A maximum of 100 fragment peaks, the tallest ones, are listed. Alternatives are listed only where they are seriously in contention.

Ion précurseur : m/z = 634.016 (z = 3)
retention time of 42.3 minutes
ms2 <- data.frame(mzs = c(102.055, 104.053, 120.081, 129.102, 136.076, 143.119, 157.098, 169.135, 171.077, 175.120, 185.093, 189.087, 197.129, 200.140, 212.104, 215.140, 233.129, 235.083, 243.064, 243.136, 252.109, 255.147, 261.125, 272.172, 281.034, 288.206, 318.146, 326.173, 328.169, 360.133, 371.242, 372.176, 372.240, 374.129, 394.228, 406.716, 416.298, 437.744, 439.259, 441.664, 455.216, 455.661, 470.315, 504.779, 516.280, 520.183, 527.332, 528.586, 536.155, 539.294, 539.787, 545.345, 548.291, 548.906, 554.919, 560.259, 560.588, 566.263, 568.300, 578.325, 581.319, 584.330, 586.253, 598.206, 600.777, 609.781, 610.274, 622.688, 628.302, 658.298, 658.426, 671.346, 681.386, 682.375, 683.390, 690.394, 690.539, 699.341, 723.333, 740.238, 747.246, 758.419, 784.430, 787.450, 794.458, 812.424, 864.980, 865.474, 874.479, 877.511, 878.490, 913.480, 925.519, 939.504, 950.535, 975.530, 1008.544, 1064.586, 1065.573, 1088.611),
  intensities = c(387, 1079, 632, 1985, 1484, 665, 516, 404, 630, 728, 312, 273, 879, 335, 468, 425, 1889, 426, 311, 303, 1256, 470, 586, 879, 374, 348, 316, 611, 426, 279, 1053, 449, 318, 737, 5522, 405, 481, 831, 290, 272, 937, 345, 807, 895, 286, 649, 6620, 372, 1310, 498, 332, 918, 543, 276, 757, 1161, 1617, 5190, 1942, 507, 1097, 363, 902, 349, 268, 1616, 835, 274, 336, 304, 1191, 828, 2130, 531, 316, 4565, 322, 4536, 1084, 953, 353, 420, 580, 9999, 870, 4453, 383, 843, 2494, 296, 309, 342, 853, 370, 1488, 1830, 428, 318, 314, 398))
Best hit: MPVEELILTSPYGVVPR (0.99)
Mods: none | Chemical formula: C87H142N20O25S | Calculated monoisotopic mass: 1899.0176 Da | Bond coverage: 13 of 16 | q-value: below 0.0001 | Protein: ATP/GTP-binding site motif A (P-loop):PUA domain:Queuine/other tRNA-ribosyltransferase:Uncharacterized domain 2 (MMP1595, Q6LWV9) | Neutral mass: 1899.026 Da
Marked peaks:
  102.055 E immonium
  104.053 M immonium
  129.102 GV-CO internal
  136.076 Y immonium
  157.098 GV internal
  169.135 PV-CO internal
  171.077 TS-H2O internal
  175.120 y1
  185.093 SP internal
  189.087 TS internal
  197.129 PV internal
  215.140 LT internal
  233.129 PY-CO internal
  243.136 EL internal
  255.147 y2-NH3
  261.125 PY internal
  272.172 y2
  318.146 PYG internal
  326.173 PVE internal
  328.169 b3
  371.242 y3
  372.176 EEL internal
  394.228 y7++
  437.744 y8++
  455.216 PVEE internal
  470.315 y4
  516.280 PYGVV internal
  527.332 y5
  568.300 PVEEL internal
  586.253 b5
  671.346 a6
  681.386 PVEELI internal
  690.394 y6
  699.341 b6
  784.430 a7
  787.450 y7
  812.424 b7
  874.479 y8
  925.519 b8
  975.530 y9
  1008.544 b9-H2O
  1088.611 y10

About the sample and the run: Organisms in this study: Nitratidesulfovibrio vulgaris str. Hildenborough and Methanococcus maripaludis S2. Recorded for this sample: treatment: monoculture; material: whole cells; medium: CCMA medium, anaerobic, 37 °C; time: stationary phase. Protease used: trypsin. Spectra were acquired by HCD fragmentation; the instrument was Orbitrap Exploris 480.